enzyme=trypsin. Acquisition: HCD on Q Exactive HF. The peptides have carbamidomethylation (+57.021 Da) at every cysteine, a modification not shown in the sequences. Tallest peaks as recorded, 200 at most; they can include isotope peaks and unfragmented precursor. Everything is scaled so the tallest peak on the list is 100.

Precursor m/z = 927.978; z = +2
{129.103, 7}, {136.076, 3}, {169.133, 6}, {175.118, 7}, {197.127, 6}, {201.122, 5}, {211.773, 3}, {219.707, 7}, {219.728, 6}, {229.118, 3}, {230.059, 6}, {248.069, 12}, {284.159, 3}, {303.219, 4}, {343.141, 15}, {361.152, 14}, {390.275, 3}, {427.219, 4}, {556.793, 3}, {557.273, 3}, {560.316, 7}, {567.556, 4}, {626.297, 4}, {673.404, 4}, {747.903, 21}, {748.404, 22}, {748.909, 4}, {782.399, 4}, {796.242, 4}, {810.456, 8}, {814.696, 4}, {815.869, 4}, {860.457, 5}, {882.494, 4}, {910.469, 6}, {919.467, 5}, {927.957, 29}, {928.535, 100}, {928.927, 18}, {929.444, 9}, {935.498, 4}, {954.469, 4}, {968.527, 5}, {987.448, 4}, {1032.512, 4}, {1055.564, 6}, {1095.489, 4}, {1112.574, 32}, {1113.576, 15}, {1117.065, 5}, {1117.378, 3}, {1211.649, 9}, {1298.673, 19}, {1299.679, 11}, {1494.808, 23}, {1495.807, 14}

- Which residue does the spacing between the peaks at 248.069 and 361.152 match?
  The peaks are 113.083 apart, matching leucine or isoleucine (L/I) with residue mass 113.084.

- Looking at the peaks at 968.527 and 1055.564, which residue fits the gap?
  Gap 87.037: serine (S), residue mass 87.032.

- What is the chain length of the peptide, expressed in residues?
  18 residues.

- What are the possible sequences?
  CSLPVSVGSSAHLSQGLR
Estimated confidence: high

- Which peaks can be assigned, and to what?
  1112.574 -> y11+ | 1494.808 -> y15+ | 748.404 -> y15++ isotope | 747.903 -> y15++ | 1298.673 -> y13+ | 1113.576 -> y11+ isotope | 343.141 -> b3-H2O+ | 1495.807 -> y15+ isotope | 361.152 -> b3+ | 248.069 -> b2+ | 1299.679 -> y13+ isotope | 1211.649 -> y12+ | 810.456 -> y7+ | 175.118 -> y1+ | 560.316 -> y5+ | 169.133 -> internal PV-CO | 1055.564 -> y10+ | 230.059 -> b2-H2O+ | 197.127 -> internal PV | 919.467 -> precursor-NH3++ | 201.122 -> internal SL | 968.527 -> y9+ | 673.404 -> y6+ | 748.909 -> y15++ 2nd isotope | 626.297 -> b6-H2O+ | 557.273 -> b5+ | 284.159 -> internal PVS | 556.793 -> y11++